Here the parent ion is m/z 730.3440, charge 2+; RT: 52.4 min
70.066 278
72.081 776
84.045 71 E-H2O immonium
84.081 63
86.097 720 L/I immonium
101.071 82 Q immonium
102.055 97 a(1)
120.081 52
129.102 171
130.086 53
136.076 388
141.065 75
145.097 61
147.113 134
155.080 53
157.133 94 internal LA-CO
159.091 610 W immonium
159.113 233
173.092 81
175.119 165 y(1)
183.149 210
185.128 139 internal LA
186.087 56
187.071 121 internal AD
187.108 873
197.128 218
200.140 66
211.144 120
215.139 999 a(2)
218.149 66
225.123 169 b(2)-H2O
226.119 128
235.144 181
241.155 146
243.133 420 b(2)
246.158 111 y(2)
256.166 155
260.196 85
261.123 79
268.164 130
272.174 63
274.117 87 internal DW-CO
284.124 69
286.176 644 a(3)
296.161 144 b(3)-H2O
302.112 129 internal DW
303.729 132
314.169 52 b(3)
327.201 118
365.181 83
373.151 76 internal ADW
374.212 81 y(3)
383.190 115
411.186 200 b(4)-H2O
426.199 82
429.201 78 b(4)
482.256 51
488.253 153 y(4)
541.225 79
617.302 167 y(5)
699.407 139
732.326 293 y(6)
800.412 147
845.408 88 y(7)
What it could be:
1. ELADWLDENQAR (very high, 99%)
Formula: C62H94N18O23 | Theoretical neutral mass: 1458.6739 Da | Share of listed intensity explained: 50% | Measured neutral mass: 1458.673 Da | Order not fixed by the main ion series: E1-L2

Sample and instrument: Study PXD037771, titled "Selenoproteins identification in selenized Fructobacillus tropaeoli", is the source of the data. The origin of the sample is Fructobacillus tropaeoli. Experimental condition: strain: CRL 2034; material: cell-free extract; medium: MRSf; time: 24 h growth; extract: size-exclusion chromatography selenium peak fraction, trypsin digest. Protein digestion was performed with trypsin. Instrument: Q Exactive HF; fragmentation: HCD.